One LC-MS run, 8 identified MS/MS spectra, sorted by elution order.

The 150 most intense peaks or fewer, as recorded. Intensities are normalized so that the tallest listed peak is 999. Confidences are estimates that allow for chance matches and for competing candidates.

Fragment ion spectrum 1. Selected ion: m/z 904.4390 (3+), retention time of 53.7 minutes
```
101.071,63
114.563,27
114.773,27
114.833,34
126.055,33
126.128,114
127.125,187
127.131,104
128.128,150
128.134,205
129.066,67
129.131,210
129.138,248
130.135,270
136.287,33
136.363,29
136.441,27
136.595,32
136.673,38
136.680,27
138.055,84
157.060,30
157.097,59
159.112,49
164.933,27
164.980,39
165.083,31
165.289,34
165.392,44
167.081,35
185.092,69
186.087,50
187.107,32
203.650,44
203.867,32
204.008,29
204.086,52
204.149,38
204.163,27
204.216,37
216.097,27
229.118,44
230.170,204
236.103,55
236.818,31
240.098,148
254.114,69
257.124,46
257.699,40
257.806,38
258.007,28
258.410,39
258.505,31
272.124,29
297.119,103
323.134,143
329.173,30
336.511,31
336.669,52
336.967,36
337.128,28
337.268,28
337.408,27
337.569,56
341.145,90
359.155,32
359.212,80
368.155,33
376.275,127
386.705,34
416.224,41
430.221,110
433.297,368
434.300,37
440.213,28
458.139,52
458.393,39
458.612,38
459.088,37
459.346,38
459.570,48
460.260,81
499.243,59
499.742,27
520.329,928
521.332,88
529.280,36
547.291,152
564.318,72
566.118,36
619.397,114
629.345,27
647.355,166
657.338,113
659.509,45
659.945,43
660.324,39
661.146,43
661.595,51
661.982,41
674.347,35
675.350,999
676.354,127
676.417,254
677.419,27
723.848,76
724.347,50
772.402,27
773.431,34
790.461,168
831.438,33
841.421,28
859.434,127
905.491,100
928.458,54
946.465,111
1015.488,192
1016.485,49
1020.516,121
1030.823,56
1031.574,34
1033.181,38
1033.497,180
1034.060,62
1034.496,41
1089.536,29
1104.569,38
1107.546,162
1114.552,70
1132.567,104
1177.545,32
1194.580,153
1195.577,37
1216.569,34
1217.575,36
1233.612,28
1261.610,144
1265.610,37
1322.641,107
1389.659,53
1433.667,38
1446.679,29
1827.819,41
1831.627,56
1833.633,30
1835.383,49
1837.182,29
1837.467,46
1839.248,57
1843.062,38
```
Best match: [+229.1629]-ETSQPSSSVEQGASSDDNGVSGK[+229.1629] (prob. 0.99)
Mods: a TMT 6/10/11-plex tag on the N-terminus and a TMT 6/10/11-plex tag on K23 | Chemical formula: C103[13C]8H181N29[15N]2O47 | Intensity explained: 69% | Organism: Mus musculus
Ion assignments: 101.071 immonium Q; 126.128 tag reporter; 127.125 tag reporter; 127.131 tag reporter; 128.128 tag reporter; 128.134 tag reporter; 129.066 int. GA; 129.131 tag reporter; 129.138 tag reporter; 130.135 tag reporter; 157.097 int. GV; 159.112 int. SV-CO; 167.081 int. PS-H2O; 185.092 int. PS; 186.087 int. QG; 187.107 int. SV; 216.097 int. SQ; 229.118 int. VE; 230.170 whole tag; 254.114 int. PSS-H2O; 257.124 int. QGA; 272.124 int. PSS; 359.155 int. PSSS; 359.212 b1; 376.275 y1; 433.297 y2; 434.300 y2 M+1; 460.260 b2; 520.329 y3; 521.332 y3 M+1; 529.280 b3-H2O; 547.291 b3; 619.397 y4; 647.355 a4; 657.338 b4-H2O; 675.350 b4; 676.354 b4 M+1; 676.417 y5; 677.419 y5 M+1; 772.402 b5; 773.431 y6-NH3; 790.461 y6; 831.438 a6; 841.421 b6-H2O; 859.434 b6; 928.458 b7-H2O; 946.465 b7; 1015.488 b8-H2O; 1016.485 b8-H2O M+1; 1020.516 y8; 1033.497 b8; 1034.496 b8 M+1; 1089.536 y9-H2O; 1104.569 a9; 1107.546 y9; 1114.552 b9-H2O; 1132.567 b9; 1177.545 y10-NH3; 1194.580 y10; 1195.577 y10 M+1; 1233.612 a10; 1261.610 b10; 1265.610 y11; 1322.641 y12; 1389.659 b11; 1433.667 y13-NH3; 1446.679 b12

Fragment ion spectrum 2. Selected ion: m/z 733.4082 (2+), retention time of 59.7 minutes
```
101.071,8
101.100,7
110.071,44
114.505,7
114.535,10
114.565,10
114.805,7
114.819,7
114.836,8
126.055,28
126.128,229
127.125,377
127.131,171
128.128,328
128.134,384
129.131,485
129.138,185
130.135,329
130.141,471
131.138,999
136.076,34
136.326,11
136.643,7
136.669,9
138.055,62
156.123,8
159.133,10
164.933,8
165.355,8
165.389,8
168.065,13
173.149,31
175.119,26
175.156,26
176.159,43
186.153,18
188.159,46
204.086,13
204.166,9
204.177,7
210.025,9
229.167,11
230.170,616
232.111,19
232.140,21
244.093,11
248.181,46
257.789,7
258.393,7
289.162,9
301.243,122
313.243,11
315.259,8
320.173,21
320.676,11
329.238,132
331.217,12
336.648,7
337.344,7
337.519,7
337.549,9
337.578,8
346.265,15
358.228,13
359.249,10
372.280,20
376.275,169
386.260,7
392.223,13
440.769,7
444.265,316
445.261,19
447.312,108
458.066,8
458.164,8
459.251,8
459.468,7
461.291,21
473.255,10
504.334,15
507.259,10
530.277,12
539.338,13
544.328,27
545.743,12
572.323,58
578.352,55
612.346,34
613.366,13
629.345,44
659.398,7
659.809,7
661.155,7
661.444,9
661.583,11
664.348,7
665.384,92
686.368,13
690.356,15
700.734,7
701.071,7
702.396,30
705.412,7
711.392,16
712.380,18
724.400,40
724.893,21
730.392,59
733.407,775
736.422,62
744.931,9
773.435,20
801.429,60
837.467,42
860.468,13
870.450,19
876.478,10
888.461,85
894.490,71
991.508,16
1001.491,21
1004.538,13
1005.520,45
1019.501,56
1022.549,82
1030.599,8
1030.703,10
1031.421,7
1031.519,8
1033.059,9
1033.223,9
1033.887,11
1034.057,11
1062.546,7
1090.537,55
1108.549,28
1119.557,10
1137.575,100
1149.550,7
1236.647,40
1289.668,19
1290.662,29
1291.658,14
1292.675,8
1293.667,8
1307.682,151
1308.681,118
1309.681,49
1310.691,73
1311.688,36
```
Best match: [+229.1629]-VDQGTASMAK[+229.1629] (prob. 0.99)
Mods: a TMT 6/10/11-plex tag on the N-terminus and a TMT 6/10/11-plex tag on K10 | Chemical formula: C56[13C]8H110N14[15N]2O20S | Intensity explained: 81% | Organism: Mus musculus
Ion assignments: 101.071 immonium Q; 126.128 tag reporter; 127.125 tag reporter; 127.131 tag reporter; 128.128 tag reporter; 128.134 tag reporter; 129.131 tag reporter; 129.138 tag reporter; 130.135 tag reporter; 130.141 tag reporter; 131.138 tag reporter; 230.170 whole tag; 244.093 int. DQ; 301.243 a1; 329.238 b1; 359.249 y1-NH3; 376.275 y1; 444.265 b2; 447.312 y2; 544.328 a3; 572.323 b3; 578.352 y3; 629.345 b4; 665.384 y4; 702.396 a5; 712.380 b5-H2O; 724.400 precursor-H2O(2+); 724.893 precursor-NH3(2+); 730.392 b5; 733.407 precursor(2+); 736.422 y5; 773.435 a6; 801.429 b6; 837.467 y6; 860.468 a7; 870.450 b7-H2O; 876.478 y7-H2O; 888.461 b7; 894.490 y7; 991.508 a8; 1001.491 b8-H2O; 1004.538 y8-H2O; 1005.520 y8-NH3; 1019.501 b8; 1022.549 y8; 1062.546 a9; 1090.537 b9; 1119.557 y9-H2O; 1137.575 y9

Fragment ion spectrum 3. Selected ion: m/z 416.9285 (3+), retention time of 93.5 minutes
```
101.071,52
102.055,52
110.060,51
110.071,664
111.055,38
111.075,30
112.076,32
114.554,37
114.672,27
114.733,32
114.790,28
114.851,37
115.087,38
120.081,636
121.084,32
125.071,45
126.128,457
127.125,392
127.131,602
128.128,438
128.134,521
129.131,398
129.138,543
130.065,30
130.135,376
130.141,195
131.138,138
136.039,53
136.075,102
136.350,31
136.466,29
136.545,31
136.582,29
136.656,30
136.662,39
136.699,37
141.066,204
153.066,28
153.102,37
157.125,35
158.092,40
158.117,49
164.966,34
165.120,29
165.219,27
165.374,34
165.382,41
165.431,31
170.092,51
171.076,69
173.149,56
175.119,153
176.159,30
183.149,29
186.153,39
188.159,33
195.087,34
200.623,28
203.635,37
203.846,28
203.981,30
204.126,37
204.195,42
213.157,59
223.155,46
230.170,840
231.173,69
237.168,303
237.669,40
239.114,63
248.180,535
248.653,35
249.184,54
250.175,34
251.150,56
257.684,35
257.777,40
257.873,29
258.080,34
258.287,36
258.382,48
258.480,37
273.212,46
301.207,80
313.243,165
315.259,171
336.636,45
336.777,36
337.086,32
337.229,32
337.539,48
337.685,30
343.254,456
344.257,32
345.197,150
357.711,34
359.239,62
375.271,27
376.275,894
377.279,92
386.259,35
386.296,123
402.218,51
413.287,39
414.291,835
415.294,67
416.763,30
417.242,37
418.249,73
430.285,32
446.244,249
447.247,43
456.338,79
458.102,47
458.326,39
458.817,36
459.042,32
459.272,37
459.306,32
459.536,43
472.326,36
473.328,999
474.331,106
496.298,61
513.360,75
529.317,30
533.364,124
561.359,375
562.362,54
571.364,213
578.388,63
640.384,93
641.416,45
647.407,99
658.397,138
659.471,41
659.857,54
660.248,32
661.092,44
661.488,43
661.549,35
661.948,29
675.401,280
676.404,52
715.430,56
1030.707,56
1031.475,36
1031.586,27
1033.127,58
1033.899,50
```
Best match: [+229.1629]-LAFNTPK[+229.1629] (prob. 0.95)
Mods: a TMT 6/10/11-plex tag on the N-terminus and a TMT 6/10/11-plex tag on K7 | Chemical formula: C53[13C]8H99N11[15N]2O14 | Intensity explained: 60% | Organism: Mus musculus
Ion assignments: 120.081 immonium F; 121.084 immonium F M+1; 126.128 tag reporter; 127.125 tag reporter; 127.131 tag reporter; 128.128 tag reporter; 128.134 tag reporter; 129.131 tag reporter; 129.138 tag reporter; 130.135 tag reporter; 130.141 tag reporter; 131.138 tag reporter; 230.170 whole tag; 231.173 whole tag M+1; 237.168 y2(2+); 237.669 y2(2+) M+1; 315.259 a1; 343.254 b1; 344.257 b1 M+1; 376.275 y1; 377.279 y1 M+1; 386.296 a2; 414.291 b2; 415.294 b2 M+1; 473.328 y2; 474.331 y2 M+1; 533.364 a3; 561.359 b3; 562.362 b3 M+1; 647.407 a4; 675.401 b4; 676.404 b4 M+1
Another precursor seems to contribute: [+229.1629]-ALVQLHLAR [z=3] - 175.119 y1; 359.239 y3; 496.298 y4; 513.360 b3; 641.416 b4

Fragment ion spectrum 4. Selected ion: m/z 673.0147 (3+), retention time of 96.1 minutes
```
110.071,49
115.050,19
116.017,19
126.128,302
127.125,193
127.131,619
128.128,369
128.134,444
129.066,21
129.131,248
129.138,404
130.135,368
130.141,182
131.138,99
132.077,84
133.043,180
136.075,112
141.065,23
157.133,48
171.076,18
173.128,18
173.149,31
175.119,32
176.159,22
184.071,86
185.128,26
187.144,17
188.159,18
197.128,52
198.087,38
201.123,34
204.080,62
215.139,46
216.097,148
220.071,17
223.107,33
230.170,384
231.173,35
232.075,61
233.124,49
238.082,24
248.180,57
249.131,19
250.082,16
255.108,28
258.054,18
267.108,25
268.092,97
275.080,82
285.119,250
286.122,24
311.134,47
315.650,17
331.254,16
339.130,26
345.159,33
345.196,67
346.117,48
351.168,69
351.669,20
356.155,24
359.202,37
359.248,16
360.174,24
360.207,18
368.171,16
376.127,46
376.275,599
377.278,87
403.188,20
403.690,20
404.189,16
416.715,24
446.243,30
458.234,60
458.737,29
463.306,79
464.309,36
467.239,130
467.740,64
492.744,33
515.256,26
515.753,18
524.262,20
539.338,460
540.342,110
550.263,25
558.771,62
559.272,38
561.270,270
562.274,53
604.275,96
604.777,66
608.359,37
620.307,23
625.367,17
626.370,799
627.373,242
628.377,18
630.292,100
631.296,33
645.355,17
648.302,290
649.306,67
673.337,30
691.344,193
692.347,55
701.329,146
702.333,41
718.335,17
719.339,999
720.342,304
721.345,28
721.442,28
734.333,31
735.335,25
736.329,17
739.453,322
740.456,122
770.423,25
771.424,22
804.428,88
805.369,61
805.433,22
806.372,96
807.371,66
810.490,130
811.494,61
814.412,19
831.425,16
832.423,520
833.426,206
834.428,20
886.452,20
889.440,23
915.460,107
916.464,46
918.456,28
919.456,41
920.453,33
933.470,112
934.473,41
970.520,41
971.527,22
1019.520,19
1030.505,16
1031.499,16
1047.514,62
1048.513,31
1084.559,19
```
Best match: [+229.1629]-DTDSAITNC[+57.0215]ALSYK[+229.1629] (prob. 0.99)
Mods: a TMT 6/10/11-plex tag on the N-terminus, carbamidomethylation on C9 and a TMT 6/10/11-plex tag on K14 | Chemical formula: C80[13C]8H143N19[15N]2O30S | Intensity explained: 80% | Organism: Mus musculus
Ion assignments: 126.128 tag reporter; 127.125 tag reporter; 127.131 tag reporter; 128.128 tag reporter; 128.134 tag reporter; 129.131 tag reporter; 129.138 tag reporter; 130.135 tag reporter; 130.141 tag reporter; 131.138 tag reporter; 133.043 immonium C(cam); 136.075 immonium Y; 157.133 int. AI-CO; 173.128 int. LS-CO; 185.128 int. AI; 187.144 int. IT-CO; 197.128 int. IT-H2O; 198.087 int. TN-H2O; 201.123 int. LS; 204.080 int. C[+57.0215]A-CO; 215.139 int. IT; 216.097 int. TN; 230.170 whole tag; 231.173 whole tag M+1; 232.075 int. C[+57.0215]A; 275.080 int. NC[+57.0215]; 345.159 int. C[+57.0215]AL; 345.196 b1; 346.117 int. NC[+57.0215]A; 359.248 y1-NH3; 376.127 int. TNC[+57.0215]; 376.275 y1; 377.278 y1 M+1; 446.243 b2; 539.338 y2; 540.342 y2 M+1; 561.270 b3; 562.274 b3 M+1; 608.359 y3-H2O; 620.307 a4; 626.370 y3; 627.373 y3 M+1; 628.377 y3 M+2; 630.292 b4-H2O; 631.296 b4-H2O M+1; 648.302 b4; 649.306 b4 M+1; 691.344 a5; 692.347 a5 M+1; 701.329 b5-H2O; 702.333 b5-H2O M+1; 719.339 b5; 720.342 b5 M+1; 721.345 b5 M+2; 721.442 y4-H2O; 739.453 y4; 740.456 y4 M+1; 804.428 a6; 805.433 a6 M+1; 810.490 y5; 811.494 y5 M+1; 814.412 b6-H2O; 832.423 b6; 833.426 b6 M+1; 834.428 b6 M+2; 915.460 b7-H2O; 916.464 b7-H2O M+1; 933.470 b7; 934.473 b7 M+1; 970.520 y6; 971.527 y6 M+1; 1019.520 a8; 1047.514 b8; 1048.513 b8 M+1; 1084.559 y7

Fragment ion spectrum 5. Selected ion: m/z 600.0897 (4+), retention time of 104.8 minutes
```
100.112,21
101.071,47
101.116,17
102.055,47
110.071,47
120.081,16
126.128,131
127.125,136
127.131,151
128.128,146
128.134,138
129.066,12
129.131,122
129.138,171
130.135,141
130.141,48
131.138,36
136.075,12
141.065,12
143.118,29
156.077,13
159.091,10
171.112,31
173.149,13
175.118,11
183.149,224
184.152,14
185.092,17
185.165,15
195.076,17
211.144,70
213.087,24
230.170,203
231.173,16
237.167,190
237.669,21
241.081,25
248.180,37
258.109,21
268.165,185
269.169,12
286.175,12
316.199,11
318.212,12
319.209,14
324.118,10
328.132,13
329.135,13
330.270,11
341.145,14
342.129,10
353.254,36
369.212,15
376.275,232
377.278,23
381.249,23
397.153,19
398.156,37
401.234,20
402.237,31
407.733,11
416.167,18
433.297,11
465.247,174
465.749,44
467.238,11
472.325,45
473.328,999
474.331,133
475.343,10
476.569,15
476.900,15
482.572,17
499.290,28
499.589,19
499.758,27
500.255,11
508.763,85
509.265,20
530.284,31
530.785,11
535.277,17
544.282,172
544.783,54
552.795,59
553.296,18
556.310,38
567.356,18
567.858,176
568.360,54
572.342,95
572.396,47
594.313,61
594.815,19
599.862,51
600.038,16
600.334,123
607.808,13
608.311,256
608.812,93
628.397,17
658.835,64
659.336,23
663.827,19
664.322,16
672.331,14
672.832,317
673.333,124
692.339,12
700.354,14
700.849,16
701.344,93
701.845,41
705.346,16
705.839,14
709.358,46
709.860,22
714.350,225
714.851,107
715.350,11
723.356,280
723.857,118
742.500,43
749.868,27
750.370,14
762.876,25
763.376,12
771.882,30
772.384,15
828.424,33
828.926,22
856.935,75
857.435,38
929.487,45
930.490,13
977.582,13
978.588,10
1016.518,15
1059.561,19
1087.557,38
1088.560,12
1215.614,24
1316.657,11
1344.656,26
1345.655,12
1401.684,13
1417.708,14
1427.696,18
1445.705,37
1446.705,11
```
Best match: [+229.1629]-RLEGEDSAQETPIGLVPK[+229.1629] (prob. 0.99)
Mods: a TMT 6/10/11-plex tag on the N-terminus and a TMT 6/10/11-plex tag on K18 | Chemical formula: C99[13C]8H179N25[15N]2O34 | Intensity explained: 76% | Organism: Mus musculus
Ion assignments: 101.071 immonium Q; 102.055 immonium E; 126.128 tag reporter; 127.125 tag reporter; 127.131 tag reporter; 128.128 tag reporter; 128.134 tag reporter; 129.131 tag reporter; 129.138 tag reporter; 130.135 tag reporter; 130.141 tag reporter; 131.138 tag reporter; 143.118 int. IG-CO; 171.112 int. IG; 183.149 int. PI-CO; 184.152 int. PI-CO M+1; 211.144 int. PI; 230.170 whole tag; 231.173 whole tag M+1; 237.167 y2(2+); 237.669 y2(2+) M+1; 258.109 int. QE; 268.165 int. PIG; 269.169 int. PIG M+1; 369.212 int. TPIG; 376.275 y1; 377.278 y1 M+1; 381.249 int. PIGL; 407.733 b5(2+); 465.247 b6(2+); 465.749 b6(2+) M+1; 473.328 y2; 474.331 y2 M+1; 499.758 b7-H2O(2+); 500.255 b7-H2O(2+) M+1; 508.763 b7(2+); 509.265 b7(2+) M+1; 535.277 b8-H2O(2+); 544.282 b8(2+); 544.783 b8(2+) M+1; 572.396 y3; 608.311 b9(2+); 608.812 b9(2+) M+1; 628.397 b3; 663.827 b10-H2O(2+); 672.832 b10(2+); 673.333 b10(2+) M+1; 714.350 b11-H2O(2+); 714.851 b11-H2O(2+) M+1; 715.350 b11-H2O(2+) M+2; 723.356 b11(2+); 723.857 b11(2+) M+1; 742.500 y5; 762.876 b12-H2O(2+); 763.376 b12-H2O(2+) M+1; 771.882 b12(2+); 772.384 b12(2+) M+1; 828.424 b13(2+); 828.926 b13(2+) M+1; 856.935 b14(2+); 857.435 b14(2+) M+1; 929.487 b6; 930.490 b6 M+1; 1016.518 b7; 1059.561 a8; 1087.557 b8; 1088.560 b8 M+1; 1215.614 b9; 1316.657 a10; 1344.656 b10; 1345.655 b10 M+1; 1417.708 a11; 1427.696 b11-H2O; 1445.705 b11; 1446.705 b11 M+1

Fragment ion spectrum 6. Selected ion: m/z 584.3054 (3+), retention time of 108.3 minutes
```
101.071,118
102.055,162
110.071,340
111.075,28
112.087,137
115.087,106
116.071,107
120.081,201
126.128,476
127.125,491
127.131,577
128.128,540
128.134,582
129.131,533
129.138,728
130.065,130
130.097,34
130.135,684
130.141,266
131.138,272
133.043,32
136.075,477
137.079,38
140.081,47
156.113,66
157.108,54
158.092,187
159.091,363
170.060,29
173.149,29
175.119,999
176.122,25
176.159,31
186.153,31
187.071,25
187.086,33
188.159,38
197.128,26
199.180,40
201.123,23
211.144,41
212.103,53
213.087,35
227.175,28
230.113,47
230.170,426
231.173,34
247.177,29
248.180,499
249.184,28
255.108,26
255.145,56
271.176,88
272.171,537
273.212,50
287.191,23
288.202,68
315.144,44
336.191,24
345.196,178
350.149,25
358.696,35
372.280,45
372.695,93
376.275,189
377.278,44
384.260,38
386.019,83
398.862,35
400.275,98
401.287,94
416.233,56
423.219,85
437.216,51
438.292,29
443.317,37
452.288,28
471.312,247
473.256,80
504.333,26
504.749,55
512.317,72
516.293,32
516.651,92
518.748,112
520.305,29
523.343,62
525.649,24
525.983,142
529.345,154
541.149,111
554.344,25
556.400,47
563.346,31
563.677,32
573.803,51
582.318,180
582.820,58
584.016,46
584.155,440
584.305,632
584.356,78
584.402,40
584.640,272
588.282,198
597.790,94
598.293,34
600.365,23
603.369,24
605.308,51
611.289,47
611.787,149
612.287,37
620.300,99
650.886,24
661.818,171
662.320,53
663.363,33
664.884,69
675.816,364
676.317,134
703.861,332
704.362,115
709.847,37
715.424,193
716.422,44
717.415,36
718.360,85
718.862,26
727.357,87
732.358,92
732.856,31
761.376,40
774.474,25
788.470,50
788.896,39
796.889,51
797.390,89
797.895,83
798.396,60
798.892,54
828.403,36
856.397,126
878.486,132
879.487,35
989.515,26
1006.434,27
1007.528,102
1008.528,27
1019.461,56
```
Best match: [+229.1629]-DAGDREYWQLLR (prob. 0.99)
Mods: a TMT 6/10/11-plex tag on the N-terminus | Chemical formula: C75[13C]4H120N21[15N]O23 | Intensity explained: 67% | Organism: Mus musculus
Ion assignments: 101.071 immonium Q; 102.055 immonium E; 112.087 immonium R-NH3; 126.128 tag reporter; 127.125 tag reporter; 127.131 tag reporter; 128.128 tag reporter; 128.134 tag reporter; 129.131 tag reporter; 129.138 tag reporter; 130.135 tag reporter; 130.141 tag reporter; 131.138 tag reporter; 136.075 immonium Y; 137.079 immonium Y M+1; 157.108 y1-H2O; 158.092 y1-NH3; 159.091 immonium W; 175.119 y1; 176.122 y1 M+1; 199.180 int. LL-CO; 227.175 int. LL; 230.170 whole tag; 231.173 whole tag M+1; 271.176 y2-NH3; 288.202 y2; 315.144 int. WQ; 345.196 b1; 350.149 int. YW; 372.695 b5(2+); 384.260 y3-NH3; 401.287 y3; 416.233 b2; 437.216 b6(2+); 473.256 b3; 512.317 y4-NH3; 518.748 b7(2+); 529.345 y4; 573.803 y8-NH3(2+); 582.318 y8(2+); 582.820 y8(2+) M+1; 584.305 precursor(3+); 584.640 precursor(3+) M+1; 588.282 b4; 611.787 b8(2+); 612.287 b8(2+) M+1; 675.816 b9(2+); 676.317 b9(2+) M+1; 703.861 y11(2+); 704.362 y11(2+) M+1; 715.424 y5; 716.422 y5 M+1; 727.357 b5-NH3; 732.358 b10(2+); 732.856 b10(2+) M+1; 788.896 b11(2+); 856.397 b6-NH3; 878.486 y6; 879.487 y6 M+1; 989.515 y7-H2O; 1007.528 y7; 1008.528 y7 M+1; 1019.461 b7-NH3

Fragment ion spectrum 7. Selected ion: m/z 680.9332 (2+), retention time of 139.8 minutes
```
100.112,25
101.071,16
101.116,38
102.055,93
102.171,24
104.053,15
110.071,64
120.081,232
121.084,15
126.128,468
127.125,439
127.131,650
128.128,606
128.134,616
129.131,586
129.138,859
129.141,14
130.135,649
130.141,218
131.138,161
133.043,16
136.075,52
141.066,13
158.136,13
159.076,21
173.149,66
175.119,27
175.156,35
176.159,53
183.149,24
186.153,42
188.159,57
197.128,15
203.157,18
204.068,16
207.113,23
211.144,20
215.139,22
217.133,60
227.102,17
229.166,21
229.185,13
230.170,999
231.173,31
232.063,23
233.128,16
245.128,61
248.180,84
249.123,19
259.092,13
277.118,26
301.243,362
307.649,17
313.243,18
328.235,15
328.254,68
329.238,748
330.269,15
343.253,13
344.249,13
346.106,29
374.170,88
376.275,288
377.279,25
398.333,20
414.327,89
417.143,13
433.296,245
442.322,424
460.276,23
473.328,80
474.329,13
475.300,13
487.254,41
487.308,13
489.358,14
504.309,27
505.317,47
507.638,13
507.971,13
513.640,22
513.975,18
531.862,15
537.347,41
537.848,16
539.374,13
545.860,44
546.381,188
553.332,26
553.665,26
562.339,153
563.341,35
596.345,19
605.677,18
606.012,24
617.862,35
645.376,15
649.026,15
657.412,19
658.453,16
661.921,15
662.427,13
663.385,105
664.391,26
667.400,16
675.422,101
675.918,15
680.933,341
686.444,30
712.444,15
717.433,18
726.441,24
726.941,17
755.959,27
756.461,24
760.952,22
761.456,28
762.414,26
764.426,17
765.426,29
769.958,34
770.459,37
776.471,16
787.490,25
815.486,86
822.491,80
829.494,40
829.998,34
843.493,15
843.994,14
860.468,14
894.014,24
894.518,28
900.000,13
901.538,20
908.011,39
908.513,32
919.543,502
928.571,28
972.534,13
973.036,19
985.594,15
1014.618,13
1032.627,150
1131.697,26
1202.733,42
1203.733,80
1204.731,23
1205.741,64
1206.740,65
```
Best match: [+229.1629]-VLPFELGK[+229.1629] (prob. 0.99)
Mods: a TMT 6/10/11-plex tag on the N-terminus and a TMT 6/10/11-plex tag on K8 | Chemical formula: C60[13C]8H111N11[15N]2O15 | Intensity explained: 79% | Organism: Mus musculus
Ion assignments: 102.055 immonium E; 120.081 immonium F; 121.084 immonium F M+1; 126.128 tag reporter; 127.125 tag reporter; 127.131 tag reporter; 128.128 tag reporter; 128.134 tag reporter; 129.131 tag reporter; 129.138 tag reporter; 129.141 tag reporter; 130.135 tag reporter; 130.141 tag reporter; 131.138 tag reporter; 183.149 int. LP-CO; 211.144 int. LP; 217.133 int. PF-CO; 230.170 whole tag; 231.173 whole tag M+1; 245.128 int. PF; 249.123 int. FE-CO; 277.118 int. FE; 301.243 a1; 329.238 b1; 374.170 int. PFE; 376.275 y1; 377.279 y1 M+1; 414.327 a2; 433.296 y2; 442.322 b2; 460.276 y6(2+); 487.254 int. LPFE; 539.374 b3; 546.381 y3; 657.412 y4-H2O; 675.422 y4; 680.933 precursor(2+); 686.444 b4; 787.490 a5; 815.486 b5; 822.491 y5; 901.538 y6-H2O; 919.543 y6; 928.571 b6; 985.594 b7; 1014.618 y7-H2O; 1032.627 y7

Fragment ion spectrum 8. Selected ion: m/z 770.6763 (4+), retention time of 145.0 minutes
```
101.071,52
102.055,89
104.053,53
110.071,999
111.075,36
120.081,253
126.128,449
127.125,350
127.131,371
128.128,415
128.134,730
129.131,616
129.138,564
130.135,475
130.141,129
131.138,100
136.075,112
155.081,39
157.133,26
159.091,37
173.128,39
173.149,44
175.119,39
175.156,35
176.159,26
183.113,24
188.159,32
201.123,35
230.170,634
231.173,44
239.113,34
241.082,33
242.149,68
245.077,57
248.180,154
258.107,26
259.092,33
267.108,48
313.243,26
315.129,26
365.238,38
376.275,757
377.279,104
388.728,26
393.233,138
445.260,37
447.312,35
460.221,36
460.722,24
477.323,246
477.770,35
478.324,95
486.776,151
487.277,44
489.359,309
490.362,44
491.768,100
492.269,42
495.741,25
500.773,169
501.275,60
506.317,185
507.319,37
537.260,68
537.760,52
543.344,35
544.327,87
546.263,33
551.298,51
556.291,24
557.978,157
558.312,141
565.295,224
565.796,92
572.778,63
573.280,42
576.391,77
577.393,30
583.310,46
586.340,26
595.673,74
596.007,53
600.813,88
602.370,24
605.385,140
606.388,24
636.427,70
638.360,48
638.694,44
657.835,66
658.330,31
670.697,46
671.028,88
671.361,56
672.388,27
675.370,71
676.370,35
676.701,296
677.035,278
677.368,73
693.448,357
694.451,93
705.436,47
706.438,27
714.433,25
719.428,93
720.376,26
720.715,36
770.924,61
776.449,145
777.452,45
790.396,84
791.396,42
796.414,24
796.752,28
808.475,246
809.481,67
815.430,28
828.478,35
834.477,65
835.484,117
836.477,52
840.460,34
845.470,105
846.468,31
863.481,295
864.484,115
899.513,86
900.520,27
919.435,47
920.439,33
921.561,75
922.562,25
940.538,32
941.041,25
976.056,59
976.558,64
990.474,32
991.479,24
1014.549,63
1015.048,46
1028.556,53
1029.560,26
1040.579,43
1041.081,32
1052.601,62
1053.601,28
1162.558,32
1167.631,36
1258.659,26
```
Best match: [+229.1629]-YIVNGSHEANK[+229.1629]LQDMLDGFIK[+229.1629] (prob. 0.99)
Mods: a TMT 6/10/11-plex tag on the N-terminus, a TMT 6/10/11-plex tag on K11 and a TMT 6/10/11-plex tag on K21 | Chemical formula: C130[13C]12H226N31[15N]3O39S | Intensity explained: 80% | Organism: Mus musculus
Ion assignments: 101.071 immonium Q; 102.055 immonium E; 104.053 immonium M; 110.071 immonium H; 111.075 immonium H M+1; 120.081 immonium F; 126.128 tag reporter; 127.125 tag reporter; 127.131 tag reporter; 128.128 tag reporter; 128.134 tag reporter; 129.131 tag reporter; 129.138 tag reporter; 130.135 tag reporter; 130.141 tag reporter; 131.138 tag reporter; 136.075 immonium Y; 230.170 whole tag; 231.173 whole tag M+1; 239.113 int. HE-CO; 242.149 int. LQ; 267.108 int. HE; 315.129 int. EAN; 365.238 a1; 376.275 y1; 377.279 y1 M+1; 393.233 b1; 489.359 y2; 490.362 y2 M+1; 491.768 b7-H2O(2+); 492.269 b7-H2O(2+) M+1; 500.773 b7(2+); 501.275 b7(2+) M+1; 506.317 b2; 507.319 b2 M+1; 543.344 int. ANK[+229.1629]; 556.291 b8-H2O(2+); 557.978 b11(3+); 558.312 b11(3+) M+1; 565.295 b8(2+); 565.796 b8(2+) M+1; 595.673 b12(3+); 596.007 b12(3+) M+1; 600.813 b9(2+); 605.385 b3; 606.388 b3 M+1; 636.427 y3; 638.360 b13(3+); 638.694 b13(3+) M+1; 657.835 b10(2+); 672.388 int. EANK[+229.1629]; 676.701 b14(3+); 677.035 b14(3+) M+1; 677.368 b14(3+) M+2; 693.448 y4; 694.451 y4 M+1; 714.433 int. K[+229.1629]LQD; 719.428 b4; 720.376 b15(3+); 720.715 b15(3+) M+1; 776.449 b5; 777.452 b5 M+1; 796.414 b17(3+); 796.752 b17(3+) M+1; 808.475 y5; 809.481 y5 M+1; 815.430 b18(3+); 835.484 a6; 845.470 b6-H2O; 846.468 b6-H2O M+1; 863.481 b6; 864.484 b6 M+1; 921.561 y6; 922.562 y6 M+1; 940.538 y12(2+); 941.041 y12(2+) M+1; 976.056 y13(2+); 976.558 y13(2+) M+1; 1014.549 b14(2+); 1015.048 b14(2+) M+1; 1040.579 y14(2+); 1041.081 y14(2+) M+1; 1052.601 y7; 1053.601 y7 M+1; 1167.631 y8

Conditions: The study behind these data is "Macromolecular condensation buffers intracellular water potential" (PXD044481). The sample was sourced from Mus musculus. Recorded for this sample: material: primary lung fibroblasts; tmt channels: control, hypoosmotic, hyperosmotic, low temperature, high temperature (duplicates) mixed in one run. Protease for the digest: trypsin. Spectra were recorded on Q Exactive using HCD fragmentation.